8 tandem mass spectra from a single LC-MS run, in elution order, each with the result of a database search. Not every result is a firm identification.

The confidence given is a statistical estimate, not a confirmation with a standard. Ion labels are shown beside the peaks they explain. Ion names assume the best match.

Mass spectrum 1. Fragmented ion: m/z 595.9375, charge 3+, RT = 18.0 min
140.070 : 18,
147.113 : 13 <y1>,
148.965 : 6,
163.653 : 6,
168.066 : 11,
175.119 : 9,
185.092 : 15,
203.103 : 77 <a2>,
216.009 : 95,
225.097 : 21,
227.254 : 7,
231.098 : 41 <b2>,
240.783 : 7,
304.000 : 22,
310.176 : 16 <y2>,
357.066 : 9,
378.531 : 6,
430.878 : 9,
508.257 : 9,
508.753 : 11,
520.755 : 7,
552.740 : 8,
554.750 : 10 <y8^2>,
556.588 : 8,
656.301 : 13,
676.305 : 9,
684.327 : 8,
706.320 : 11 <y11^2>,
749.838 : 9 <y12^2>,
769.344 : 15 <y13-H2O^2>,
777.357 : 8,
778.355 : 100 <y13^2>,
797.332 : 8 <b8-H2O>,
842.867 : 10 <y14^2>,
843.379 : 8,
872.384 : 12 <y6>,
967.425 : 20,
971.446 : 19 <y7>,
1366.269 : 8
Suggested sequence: TEGSTTTHVK[Carboxymethyl]SC[Carbamidomethyl]EYK
Match probability: 0.70
Next best: anything else (0.30)

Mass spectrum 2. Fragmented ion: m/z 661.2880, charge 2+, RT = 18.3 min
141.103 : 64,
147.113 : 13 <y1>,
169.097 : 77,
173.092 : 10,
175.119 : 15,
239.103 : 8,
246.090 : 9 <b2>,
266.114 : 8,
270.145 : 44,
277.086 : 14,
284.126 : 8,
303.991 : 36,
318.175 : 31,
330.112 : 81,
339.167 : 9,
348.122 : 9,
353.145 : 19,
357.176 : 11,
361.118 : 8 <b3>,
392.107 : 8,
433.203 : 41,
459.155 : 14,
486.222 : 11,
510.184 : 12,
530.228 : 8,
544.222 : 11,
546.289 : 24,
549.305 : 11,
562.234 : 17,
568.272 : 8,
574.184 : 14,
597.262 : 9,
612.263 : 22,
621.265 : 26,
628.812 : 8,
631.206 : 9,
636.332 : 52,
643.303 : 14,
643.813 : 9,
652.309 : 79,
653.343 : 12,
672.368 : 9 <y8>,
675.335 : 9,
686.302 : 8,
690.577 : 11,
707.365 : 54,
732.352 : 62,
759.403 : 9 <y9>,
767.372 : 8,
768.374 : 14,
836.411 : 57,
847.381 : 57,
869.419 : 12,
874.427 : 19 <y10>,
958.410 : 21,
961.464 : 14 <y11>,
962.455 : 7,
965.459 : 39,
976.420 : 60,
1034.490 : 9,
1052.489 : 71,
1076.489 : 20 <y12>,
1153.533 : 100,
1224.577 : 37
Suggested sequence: MNDSN[Deamidated]SSGAGGPVK
Match probability: 0.85
Next best: anything else (0.15)
Chemical formula: C51H84N16O23S
Calculated mass: 1320.5616 Da
Taxon: Bos taurus

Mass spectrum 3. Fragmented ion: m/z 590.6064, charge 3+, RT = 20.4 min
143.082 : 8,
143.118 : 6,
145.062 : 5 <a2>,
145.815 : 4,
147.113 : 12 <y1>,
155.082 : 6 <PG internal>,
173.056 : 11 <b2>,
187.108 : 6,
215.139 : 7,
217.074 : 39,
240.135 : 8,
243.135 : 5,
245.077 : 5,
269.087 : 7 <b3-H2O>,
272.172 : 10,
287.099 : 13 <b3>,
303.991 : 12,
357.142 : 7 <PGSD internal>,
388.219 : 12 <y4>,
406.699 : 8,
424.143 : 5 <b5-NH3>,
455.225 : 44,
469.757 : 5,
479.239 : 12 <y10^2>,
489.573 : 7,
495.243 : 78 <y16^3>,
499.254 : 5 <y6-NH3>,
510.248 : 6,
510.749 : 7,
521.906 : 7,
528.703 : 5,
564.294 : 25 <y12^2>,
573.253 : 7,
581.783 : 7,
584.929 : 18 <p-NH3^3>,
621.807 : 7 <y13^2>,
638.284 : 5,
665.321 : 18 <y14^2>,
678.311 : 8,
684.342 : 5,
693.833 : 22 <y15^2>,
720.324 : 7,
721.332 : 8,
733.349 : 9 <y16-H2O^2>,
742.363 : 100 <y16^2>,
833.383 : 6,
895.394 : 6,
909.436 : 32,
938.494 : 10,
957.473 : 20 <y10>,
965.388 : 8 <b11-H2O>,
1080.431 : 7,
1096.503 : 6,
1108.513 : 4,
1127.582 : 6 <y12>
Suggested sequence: DGNPGSDGLP[Oxidation]GRDGAP[Oxidation]GAK
Match probability: 0.70
Next best: anything else (0.30)

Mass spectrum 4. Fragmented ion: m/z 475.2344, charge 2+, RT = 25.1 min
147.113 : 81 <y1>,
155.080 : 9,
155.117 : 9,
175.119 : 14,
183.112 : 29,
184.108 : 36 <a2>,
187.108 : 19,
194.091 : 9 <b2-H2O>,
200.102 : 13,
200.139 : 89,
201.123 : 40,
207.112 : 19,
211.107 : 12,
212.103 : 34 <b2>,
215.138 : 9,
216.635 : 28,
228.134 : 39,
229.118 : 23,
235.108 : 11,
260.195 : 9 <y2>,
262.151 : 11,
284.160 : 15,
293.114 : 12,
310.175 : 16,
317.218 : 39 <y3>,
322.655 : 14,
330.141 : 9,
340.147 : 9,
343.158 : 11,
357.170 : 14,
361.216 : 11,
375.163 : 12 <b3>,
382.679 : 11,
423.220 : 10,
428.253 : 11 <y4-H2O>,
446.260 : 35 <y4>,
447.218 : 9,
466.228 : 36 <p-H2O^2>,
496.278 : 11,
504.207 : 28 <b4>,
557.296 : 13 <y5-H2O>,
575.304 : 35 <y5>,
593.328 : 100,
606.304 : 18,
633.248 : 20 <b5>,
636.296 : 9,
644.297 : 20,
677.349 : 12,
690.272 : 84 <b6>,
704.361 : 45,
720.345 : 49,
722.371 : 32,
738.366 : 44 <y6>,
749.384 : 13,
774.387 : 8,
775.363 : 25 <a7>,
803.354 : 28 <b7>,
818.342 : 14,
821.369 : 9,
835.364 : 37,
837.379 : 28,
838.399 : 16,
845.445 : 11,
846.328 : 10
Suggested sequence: QT[Dehydrated]YEEGLK
Match probability: 0.85
Next best: anything else (0.15)
Chemical formula: C42H64N10O15
Calculated mass: 948.4553 Da

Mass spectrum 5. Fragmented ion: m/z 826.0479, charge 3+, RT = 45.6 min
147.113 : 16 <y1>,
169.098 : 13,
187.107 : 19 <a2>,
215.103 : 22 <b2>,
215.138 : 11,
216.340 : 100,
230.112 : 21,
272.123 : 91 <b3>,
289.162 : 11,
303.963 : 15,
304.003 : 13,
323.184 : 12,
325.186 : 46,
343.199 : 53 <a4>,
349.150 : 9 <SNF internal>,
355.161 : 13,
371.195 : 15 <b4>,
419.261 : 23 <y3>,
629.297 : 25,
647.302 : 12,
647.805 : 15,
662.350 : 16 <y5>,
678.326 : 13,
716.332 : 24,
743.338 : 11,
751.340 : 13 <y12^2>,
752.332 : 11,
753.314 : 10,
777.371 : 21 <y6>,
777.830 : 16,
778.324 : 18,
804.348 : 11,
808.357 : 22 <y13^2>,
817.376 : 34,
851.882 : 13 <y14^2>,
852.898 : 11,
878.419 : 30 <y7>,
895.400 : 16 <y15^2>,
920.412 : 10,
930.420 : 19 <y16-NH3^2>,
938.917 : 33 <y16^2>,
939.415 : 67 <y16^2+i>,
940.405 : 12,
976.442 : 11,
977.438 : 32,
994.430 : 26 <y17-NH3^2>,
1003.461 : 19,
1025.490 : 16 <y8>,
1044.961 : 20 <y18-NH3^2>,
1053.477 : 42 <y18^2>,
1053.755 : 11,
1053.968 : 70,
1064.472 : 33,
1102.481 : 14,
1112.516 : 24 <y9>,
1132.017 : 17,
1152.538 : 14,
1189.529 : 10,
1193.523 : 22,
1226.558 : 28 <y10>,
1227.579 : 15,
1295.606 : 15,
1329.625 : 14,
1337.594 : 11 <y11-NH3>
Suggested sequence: VDGVTQSSSNFQNSFTDQDSK[Carbamidomethyl]K
Match probability: 0.70
Next best: anything else (0.30)

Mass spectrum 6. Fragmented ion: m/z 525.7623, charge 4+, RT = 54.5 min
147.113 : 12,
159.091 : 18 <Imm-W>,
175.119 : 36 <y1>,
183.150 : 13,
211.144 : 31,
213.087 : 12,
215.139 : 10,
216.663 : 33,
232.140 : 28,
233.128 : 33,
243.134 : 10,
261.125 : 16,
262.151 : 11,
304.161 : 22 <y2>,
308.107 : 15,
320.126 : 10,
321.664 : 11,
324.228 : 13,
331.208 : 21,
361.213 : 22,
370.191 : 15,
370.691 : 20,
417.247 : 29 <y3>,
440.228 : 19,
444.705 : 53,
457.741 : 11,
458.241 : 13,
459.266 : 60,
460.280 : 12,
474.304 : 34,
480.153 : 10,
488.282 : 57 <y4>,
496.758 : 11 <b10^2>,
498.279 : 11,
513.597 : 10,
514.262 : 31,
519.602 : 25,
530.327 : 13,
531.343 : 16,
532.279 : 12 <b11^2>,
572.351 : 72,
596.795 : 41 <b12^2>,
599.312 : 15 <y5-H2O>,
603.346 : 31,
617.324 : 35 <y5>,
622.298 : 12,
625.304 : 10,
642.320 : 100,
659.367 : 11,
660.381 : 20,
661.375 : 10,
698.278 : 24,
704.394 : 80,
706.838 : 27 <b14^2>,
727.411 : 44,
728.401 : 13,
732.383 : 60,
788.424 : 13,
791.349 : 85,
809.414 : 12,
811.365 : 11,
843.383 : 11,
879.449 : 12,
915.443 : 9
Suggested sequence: AAWGK[Carbamidomethyl]VGGHAAEYGAEALER
Match probability: 0.30
Next best: AAWGKVGGH[Carbamidomethyl]AAEYGAEALER (0.05); anything else (0.65)

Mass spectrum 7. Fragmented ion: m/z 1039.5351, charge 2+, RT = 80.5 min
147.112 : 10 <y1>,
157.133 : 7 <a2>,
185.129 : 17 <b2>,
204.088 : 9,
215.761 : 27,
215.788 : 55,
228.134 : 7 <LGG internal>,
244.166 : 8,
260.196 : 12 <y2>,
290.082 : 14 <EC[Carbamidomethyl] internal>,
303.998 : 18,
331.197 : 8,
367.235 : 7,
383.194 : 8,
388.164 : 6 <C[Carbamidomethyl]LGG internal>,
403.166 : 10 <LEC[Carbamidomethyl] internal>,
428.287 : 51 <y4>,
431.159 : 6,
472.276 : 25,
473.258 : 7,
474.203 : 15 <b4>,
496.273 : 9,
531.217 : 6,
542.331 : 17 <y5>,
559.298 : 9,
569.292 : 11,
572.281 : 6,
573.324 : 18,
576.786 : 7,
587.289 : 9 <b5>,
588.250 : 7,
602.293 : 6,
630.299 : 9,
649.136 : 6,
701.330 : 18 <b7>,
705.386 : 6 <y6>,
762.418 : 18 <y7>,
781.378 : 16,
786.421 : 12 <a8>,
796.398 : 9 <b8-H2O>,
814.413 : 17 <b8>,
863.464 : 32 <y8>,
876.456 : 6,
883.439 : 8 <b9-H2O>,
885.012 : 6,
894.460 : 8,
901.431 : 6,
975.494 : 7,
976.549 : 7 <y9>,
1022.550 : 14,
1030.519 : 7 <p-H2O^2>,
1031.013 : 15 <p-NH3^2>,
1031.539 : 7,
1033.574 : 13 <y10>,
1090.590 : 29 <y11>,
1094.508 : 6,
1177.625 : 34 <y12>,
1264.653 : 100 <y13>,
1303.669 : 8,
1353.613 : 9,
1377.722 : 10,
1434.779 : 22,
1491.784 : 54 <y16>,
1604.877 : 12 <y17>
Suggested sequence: ALEC[Carbamidomethyl]LGGISSGGLTGYNPALK
Match probability: 0.75
Next best: anything else (0.25)

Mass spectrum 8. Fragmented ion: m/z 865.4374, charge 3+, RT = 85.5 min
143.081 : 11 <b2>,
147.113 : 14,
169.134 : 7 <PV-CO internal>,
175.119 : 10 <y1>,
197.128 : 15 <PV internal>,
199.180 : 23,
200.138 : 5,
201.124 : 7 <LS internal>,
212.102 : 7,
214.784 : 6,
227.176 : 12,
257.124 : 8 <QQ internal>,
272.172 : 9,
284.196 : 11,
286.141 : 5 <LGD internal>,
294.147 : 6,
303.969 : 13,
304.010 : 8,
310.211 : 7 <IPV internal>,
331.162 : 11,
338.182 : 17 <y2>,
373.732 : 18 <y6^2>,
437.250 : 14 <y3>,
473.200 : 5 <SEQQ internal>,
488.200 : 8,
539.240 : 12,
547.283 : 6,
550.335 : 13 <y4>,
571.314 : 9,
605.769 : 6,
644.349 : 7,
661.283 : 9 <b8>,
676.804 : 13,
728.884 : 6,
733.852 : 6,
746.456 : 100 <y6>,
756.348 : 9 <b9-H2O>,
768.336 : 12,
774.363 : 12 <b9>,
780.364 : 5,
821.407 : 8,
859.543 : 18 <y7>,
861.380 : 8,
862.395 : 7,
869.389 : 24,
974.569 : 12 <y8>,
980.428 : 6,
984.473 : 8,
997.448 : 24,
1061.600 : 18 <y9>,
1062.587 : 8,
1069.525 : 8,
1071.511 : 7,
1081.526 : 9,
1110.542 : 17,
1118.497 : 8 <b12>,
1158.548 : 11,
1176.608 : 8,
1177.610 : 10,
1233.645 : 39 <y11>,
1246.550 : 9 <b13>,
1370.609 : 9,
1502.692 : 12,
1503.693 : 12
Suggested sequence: AAASSGDTLSEQQLGDSDIPVIVYR at M+2
Match probability: 0.99
Chemical formula: C110H178N30O42
Calculated mass: 2591.2715 Da
Taxon: Bos taurus

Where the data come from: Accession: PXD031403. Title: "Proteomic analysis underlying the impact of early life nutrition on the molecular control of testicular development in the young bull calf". In terms of species, the sample is from Bos taurus. Sample details: material: testes parenchyma. Enzyme used for proteolysis: trypsin. Instrument and fragmentation method: Q Exactive, HCD.